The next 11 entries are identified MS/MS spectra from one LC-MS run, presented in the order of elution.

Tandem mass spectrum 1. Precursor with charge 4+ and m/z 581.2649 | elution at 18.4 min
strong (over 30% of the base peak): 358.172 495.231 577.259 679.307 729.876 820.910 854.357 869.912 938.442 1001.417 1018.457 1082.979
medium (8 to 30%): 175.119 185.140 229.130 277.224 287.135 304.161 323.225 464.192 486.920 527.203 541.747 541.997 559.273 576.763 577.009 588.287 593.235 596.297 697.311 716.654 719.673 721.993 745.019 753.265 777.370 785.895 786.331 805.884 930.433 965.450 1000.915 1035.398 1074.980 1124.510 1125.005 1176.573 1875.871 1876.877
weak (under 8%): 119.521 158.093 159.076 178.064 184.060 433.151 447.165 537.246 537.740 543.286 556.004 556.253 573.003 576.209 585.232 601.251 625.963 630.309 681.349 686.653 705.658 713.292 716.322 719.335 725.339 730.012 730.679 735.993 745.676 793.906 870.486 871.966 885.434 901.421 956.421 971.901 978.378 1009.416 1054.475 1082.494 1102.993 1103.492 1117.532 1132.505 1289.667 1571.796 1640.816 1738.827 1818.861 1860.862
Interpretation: [TMTpro]-TGQC[Carbamidomethyl]EC[Carbamidomethyl]QPGITGQHC[Carbamidomethyl]ER
Probability correct: 0.90
Runners-up: none
Share of listed intensity explained: 27%
Peak identities: 158.093 y_1-NH3 | 175.119 y_1 | 287.135 y_2-NH3 | 304.161 y_2 | 447.165 y_3-NH3 | 464.192 y_3 | 576.763 parent-H2O++++ | 577.009 parent-NH3++++ | 577.259 parent-NH3++++ 13C | 585.232 z_4 | 601.251 y_4 | 713.292 z_5 | 786.331 y_6 | 938.442 c_14++ | 1018.457 c_15++ | 1082.979 c_16++ | 1738.827 c_13 | 1875.871 c_14 | 1876.877 c_14 13C

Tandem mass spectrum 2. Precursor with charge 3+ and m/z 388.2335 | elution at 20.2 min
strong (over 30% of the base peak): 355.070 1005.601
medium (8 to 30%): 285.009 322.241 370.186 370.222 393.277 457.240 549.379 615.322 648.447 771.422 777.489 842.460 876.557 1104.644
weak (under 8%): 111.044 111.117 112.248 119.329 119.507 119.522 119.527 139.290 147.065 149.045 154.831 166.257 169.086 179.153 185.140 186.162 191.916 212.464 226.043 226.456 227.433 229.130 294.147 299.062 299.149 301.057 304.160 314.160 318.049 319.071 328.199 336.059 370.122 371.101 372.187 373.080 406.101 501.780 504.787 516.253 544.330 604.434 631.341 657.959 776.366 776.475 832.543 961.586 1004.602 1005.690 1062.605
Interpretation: [TMTpro]-ARVEVER
Probability correct: 0.99
Runners-up: none
Share of listed intensity explained: 32%
Peak identities: 304.160 y_2 | 393.277 c_1 | 516.253 z_4 | 549.379 c_2 | 615.322 z_5 | 631.341 y_5 | 648.447 c_3 | 771.422 z_6 | 777.489 c_4 | 876.557 c_5 | 1005.601 c_6

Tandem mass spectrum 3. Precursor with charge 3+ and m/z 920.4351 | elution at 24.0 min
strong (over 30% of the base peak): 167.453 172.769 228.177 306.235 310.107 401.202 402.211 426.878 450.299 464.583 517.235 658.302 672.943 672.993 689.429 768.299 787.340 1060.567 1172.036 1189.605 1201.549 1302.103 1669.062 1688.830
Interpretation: [TMTpro]-AGAPADQGAEAADNQREEAADNQR
Probability correct: 0.90
Runners-up: none
Share of listed intensity explained: 56%
Peak identities: 401.202 z_3 | 402.211 z_3+H | 450.299 c_2 | 517.235 z_4+H | 658.302 z_6 | 689.429 c_5 | 787.340 z_7 | 1060.567 c_9 | 1172.036 b_21++ | 1189.605 c_10 | 1201.549 z_10+H | 1688.830 c_15

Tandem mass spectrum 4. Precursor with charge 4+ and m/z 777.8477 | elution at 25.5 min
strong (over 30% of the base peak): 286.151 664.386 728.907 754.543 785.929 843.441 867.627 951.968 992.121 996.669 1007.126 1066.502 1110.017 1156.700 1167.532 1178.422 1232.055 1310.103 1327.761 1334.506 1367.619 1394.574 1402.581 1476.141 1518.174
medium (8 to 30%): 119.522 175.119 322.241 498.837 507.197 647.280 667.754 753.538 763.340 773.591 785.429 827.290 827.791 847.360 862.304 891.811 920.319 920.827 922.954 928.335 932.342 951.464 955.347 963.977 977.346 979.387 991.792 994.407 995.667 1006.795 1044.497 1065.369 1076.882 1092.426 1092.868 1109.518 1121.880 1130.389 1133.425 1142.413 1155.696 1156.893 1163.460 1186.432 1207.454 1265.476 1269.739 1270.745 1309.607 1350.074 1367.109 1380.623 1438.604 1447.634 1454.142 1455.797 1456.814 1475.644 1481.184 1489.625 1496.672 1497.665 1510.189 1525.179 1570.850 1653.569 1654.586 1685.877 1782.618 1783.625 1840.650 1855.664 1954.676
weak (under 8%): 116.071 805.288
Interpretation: [TMTpro]-K[TMTpro]LEC[Carbamidomethyl]NGENDC[Carbamidomethyl]GDNSDERDC[Carbamidomethyl]GR
Probability correct: 0.99
Runners-up: none
Share of listed intensity explained: 66%
Peak identities: 175.119 y_1 | 286.151 int ER | 498.837 c_3++ | 507.197 y_4 | 647.280 z_5 | 664.386 c_6++ | 728.907 c_7++ | 754.543 c_1 | 773.591 parent-NH3++++ | 785.929 c_8++ | 827.290 z_14++ | 827.791 z_14++ 13C | 843.441 c_9++ | 867.627 c_2 | 891.811 z_15++ | 920.319 z_16++ | 920.827 z_16++ 13C | 928.335 y_16++ | 951.968 c_11++ | 977.346 z_17++ | 979.387 z_8+H | 994.407 y_8 | 995.667 c_3-H | 996.669 c_3 | 1065.369 y_18++ | 1066.502 c_13++ | 1092.426 z_9 | 1110.017 c_14++ | 1121.880 z_19++ | 1155.696 c_4-H | 1156.700 c_4 | 1167.532 c_15++ | 1178.422 z_20++ | 1186.432 y_20++ | 1207.454 z_10 | 1232.055 c_16++ | 1265.476 z_11+H | 1269.739 c_5-H | 1270.745 c_5 | 1310.103 c_17++ | 1327.761 c_6 | 1367.619 c_18++ | 1447.634 c_19++ | 1455.797 c_7-H | 1456.814 c_7 | 1476.141 c_20++ | 1570.850 c_8 | 1653.569 z_14 | 1654.586 z_14+H | 1685.877 c_9 | 1782.618 z_15 | 1783.625 z_15+H | 1840.650 z_16+H | 1855.664 y_16 | 1954.676 z_17+H

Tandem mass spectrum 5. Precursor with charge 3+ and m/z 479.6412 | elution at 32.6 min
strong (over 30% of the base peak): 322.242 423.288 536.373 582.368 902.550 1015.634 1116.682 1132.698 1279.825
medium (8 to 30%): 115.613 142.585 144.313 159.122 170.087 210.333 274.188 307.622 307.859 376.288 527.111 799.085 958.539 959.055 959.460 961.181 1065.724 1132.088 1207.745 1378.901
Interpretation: [TMTpro]-TIK[TMTpro]PDVR
Probability correct: 0.99
Runners-up: none
Share of listed intensity explained: 52%
Peak identities: 274.188 y_2 | 423.288 c_1 | 536.373 c_2 | 582.368 b_5++ | 902.550 z_5 | 1015.634 z_6 | 1065.724 c_4 | 1279.825 c_6

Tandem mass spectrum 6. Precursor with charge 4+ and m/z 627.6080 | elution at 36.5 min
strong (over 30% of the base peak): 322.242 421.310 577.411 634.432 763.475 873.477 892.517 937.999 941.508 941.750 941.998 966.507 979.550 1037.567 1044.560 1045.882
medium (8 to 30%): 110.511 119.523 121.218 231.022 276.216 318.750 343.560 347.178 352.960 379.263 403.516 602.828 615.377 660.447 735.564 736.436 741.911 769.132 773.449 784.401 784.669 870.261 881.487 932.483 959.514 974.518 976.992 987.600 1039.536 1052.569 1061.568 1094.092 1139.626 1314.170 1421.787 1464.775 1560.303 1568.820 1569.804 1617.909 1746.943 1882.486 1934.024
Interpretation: [TMTpro]-VRGEESEVTVGGLEPGRK[TMTpro]
Probability correct: 0.99
Runners-up: none
Share of listed intensity explained: 44%
Peak identities: 421.310 c_1 | 577.411 c_2 | 634.432 c_3 | 763.475 c_4 | 773.449 y_12++ | 873.477 z_14++ | 881.487 y_14++ | 892.517 c_5 | 937.999 z_15++ | 941.998 b_16-H2O++ | 959.514 c_16++ | 966.507 z_16++ | 974.518 y_16++ | 979.550 c_6 | 987.600 z_6 | 1037.567 c_17++ | 1044.560 z_17++ | 1052.569 y_17++ | 1617.909 z_13+H

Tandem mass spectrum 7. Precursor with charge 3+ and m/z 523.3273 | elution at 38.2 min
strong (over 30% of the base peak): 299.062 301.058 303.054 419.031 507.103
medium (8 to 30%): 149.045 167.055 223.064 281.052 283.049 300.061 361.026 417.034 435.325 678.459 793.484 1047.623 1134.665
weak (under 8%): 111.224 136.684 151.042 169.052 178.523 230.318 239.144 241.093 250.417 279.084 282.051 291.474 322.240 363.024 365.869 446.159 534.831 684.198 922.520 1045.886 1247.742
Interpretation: [TMTpro]-LSRDELVK[TMTpro]
Probability correct: 0.90
Runners-up: none
Share of listed intensity explained: 12%
Peak identities: 435.325 c_1 | 678.459 c_3 | 793.484 c_4 | 922.520 c_5 | 1047.623 z_6 | 1134.665 c_7

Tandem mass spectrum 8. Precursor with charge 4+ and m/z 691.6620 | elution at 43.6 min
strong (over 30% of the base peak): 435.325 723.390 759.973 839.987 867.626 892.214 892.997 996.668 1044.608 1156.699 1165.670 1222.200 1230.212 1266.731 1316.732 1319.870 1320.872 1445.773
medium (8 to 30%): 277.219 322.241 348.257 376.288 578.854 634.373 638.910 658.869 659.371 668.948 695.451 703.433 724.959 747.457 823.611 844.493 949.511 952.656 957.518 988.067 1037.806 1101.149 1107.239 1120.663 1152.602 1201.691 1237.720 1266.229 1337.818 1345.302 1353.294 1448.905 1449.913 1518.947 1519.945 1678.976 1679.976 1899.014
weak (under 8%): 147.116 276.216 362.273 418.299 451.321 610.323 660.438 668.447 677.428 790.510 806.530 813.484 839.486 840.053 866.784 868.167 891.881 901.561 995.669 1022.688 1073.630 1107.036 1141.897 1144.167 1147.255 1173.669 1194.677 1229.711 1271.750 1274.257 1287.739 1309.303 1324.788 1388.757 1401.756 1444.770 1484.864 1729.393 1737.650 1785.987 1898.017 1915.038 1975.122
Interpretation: [TMTpro]-LK[TMTpro]EC[Carbamidomethyl]C[Carbamidomethyl]EK[TMTpro]PLLEK[TMTpro]
Probability correct: 0.99
Runners-up: none
Share of listed intensity explained: 50%
Peak identities: 418.299 b_1 | 435.325 c_1 | 451.321 y_1 | 578.854 c_4++ | 658.869 c_5++ | 659.371 c_5++ 13C | 660.438 z_6++ | 668.447 y_6++ | 668.948 y_6++ 13C | 677.428 z_3 | 723.390 c_6++ | 724.959 z_7++ | 790.510 z_4 | 806.530 y_4 | 867.626 c_2 | 892.997 y_9++ | 949.511 z_10++ | 957.518 y_10++ | 988.067 c_8++ | 996.668 c_3 | 1044.608 c_9++ | 1101.149 c_10++ | 1156.699 c_4 | 1165.670 c_11++ | 1173.669 y_11++ | 1316.732 c_5 | 1319.870 z_6 | 1320.872 z_6+H | 1444.770 c_6-H | 1445.773 c_6 | 1448.905 z_7 | 1449.913 z_7+H | 1898.017 z_10 | 1899.014 z_10+H | 1975.122 c_8

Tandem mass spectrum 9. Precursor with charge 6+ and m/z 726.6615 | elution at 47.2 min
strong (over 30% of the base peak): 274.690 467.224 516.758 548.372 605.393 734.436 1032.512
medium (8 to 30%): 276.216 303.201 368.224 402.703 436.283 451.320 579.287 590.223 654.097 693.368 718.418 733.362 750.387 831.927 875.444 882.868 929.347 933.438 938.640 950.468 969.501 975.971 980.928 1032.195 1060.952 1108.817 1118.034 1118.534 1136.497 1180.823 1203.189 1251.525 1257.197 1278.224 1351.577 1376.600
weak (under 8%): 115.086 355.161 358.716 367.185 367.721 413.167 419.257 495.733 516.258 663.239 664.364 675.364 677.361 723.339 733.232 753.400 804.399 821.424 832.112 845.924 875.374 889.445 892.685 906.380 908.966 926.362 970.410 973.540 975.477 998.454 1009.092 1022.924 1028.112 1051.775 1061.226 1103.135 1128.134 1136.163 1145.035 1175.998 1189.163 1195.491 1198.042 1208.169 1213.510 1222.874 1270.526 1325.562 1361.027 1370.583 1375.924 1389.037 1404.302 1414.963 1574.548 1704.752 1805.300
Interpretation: [TMTpro]-NC[Carbamidomethyl]PGAEVPEGEC[Carbamidomethyl]C[Carbamidomethyl]PVC[Carbamidomethyl]PDGSESPTDQETTGVEGPK[TMTpro]
Probability correct: 0.99
Runners-up: none
Share of listed intensity explained: 49%
Peak identities: 274.690 y_2++ | 303.201 y_3++ | 355.161 int PGAE | 358.716 y_4-H2O++ | 367.721 y_4++ | 413.167 int PEGE | 419.257 b_1 | 436.283 c_1 | 451.320 y_1 | 548.372 y_2 | 579.287 b_2 | 605.393 y_3 | 675.364 y_10++ | 693.368 c_3 | 718.418 z_4 | 733.232 int PEGEC[Carbamidomethyl]C[Carbamidomethyl] | 733.362 b_4 | 734.436 y_4 | 750.387 c_4 | 804.399 b_5 | 821.424 c_5 | 831.927 y_13++ | 875.444 y_14++ | 933.438 b_6 | 950.468 c_6 | 975.477 z_16++ | 975.971 z_16++ 13C | 1032.512 b_7 | 1118.034 y_19++ | 1118.534 y_19++ 13C | 1198.042 y_20++

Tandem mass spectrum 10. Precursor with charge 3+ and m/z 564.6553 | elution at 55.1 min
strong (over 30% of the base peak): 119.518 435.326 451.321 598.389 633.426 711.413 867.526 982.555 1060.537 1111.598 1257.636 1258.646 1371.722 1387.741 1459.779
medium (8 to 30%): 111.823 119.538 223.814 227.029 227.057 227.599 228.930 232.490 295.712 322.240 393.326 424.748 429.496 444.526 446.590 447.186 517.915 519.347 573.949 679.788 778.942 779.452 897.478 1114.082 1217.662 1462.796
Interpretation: [TMTpro]-LTPYADEFK[TMTpro]
Probability correct: 0.99
Runners-up: none
Share of listed intensity explained: 42%
Peak identities: 435.326 c_1 | 447.186 int PYAD | 451.321 y_1 | 519.347 b_2 | 598.389 y_2 | 633.426 c_3 | 711.413 z_3 | 867.526 c_5 | 897.478 z_5 | 982.555 c_6 | 1060.537 z_6 | 1111.598 c_7 | 1257.636 y_8-NH3

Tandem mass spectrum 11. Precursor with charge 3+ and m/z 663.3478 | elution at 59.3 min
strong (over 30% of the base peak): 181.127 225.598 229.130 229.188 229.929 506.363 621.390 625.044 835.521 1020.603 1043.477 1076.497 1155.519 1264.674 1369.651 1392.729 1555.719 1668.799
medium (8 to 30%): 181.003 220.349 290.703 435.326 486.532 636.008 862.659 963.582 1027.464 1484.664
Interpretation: [TMTpro]-LANLTQGEDQYYLR
Probability correct: 0.90
Runners-up: none
Share of listed intensity explained: 21%
Peak identities: 435.326 c_1 | 506.363 c_2 | 1027.464 z_8 | 1043.477 y_8 | 1155.519 z_9 | 1369.651 z_11

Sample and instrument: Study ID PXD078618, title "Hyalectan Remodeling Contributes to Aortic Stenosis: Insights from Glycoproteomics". The sample material stems from Homo sapiens. Guanidine HCl extracts of valve leaflets; reduction, alkylation, trypsin/LysC digestion, C18 cleanup, TMTpro 16plex labelling, HILIC-Z glycopeptide enrichment into 16 fractions; nanoLC C18 on Orbitrap Ascend with HCD-alt-EThcD. Sample conditions: material: aortic valve leaflet; extract: guanidine HCl extract, glycopeptide enriched (HILIC-Z); multiplexed groups: control valve, noncalcified and calcified regions of diseased valve, pooled reference. Enzyme: trypsin. The instrument in this experiment was Orbitrap Ascend; ions were fragmented by EThcD.